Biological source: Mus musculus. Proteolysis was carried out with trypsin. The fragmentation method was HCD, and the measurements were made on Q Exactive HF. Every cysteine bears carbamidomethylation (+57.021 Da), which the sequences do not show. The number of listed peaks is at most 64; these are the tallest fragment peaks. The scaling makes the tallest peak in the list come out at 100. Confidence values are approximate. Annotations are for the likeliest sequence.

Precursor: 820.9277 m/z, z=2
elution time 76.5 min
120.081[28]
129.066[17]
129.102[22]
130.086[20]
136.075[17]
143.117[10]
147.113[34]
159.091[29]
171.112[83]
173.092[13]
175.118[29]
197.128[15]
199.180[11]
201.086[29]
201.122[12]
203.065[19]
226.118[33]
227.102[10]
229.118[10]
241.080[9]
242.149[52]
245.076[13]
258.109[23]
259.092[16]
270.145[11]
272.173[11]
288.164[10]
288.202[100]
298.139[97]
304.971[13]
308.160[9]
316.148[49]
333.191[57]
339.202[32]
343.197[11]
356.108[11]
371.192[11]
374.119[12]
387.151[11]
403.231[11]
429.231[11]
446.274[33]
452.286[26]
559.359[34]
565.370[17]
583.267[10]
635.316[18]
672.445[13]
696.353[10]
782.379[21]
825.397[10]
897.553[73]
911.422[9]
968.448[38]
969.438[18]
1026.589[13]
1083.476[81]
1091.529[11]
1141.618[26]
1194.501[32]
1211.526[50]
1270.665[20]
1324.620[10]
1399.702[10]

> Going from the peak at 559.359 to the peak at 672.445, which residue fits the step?
Gap 113.086: leucine or isoleucine (L/I), residue mass 113.084.

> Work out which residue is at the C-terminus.
That is lysine (K).

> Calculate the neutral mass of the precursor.
Mass (neutral) 1639.841 Da, computed as (m/z − 1.00728) × 2.

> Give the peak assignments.
147.113 [y1]; 333.191 [y2]; 446.274 [y3]; 559.359 [y4]; 672.445 [y5]; 897.553 [y7]; 1026.589 [y8]; 1141.618 [y9]; 1270.665 [y10]; 1399.702 [y11]; 171.112 [b2]; 242.149 [b3]; 371.192 [b4]; 129.102 [y1-H2O]; 130.086 [y1-NH3]; 143.117 [a2]; 343.197 [a4]; 258.109 [int. GAE]; 339.202 [int. PQI]; 356.108 [int. EED-H2O]; 374.119 [int. EED]; 387.151 [int. GAEE]; 452.286 [int. PQIL]; 565.370 [int. PQILL]; 159.091 [Imm-W]

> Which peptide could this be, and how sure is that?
{"LGAEEDEPQILLWK": "99%"}
Probably co-isolated: DSLLQDGEFTMDLR [z=2] - 175.118 [y1]; 203.065 [b2]; 288.202 [y2]; 316.148 [b3]; 403.231 [y3]; 429.231 [b4]; 635.316 [y5]; 782.379 [y6]; 911.422 [y7]; 968.448 [y8]; 1083.476 [y9]; 1211.526 [y10]; 1324.620 [y11]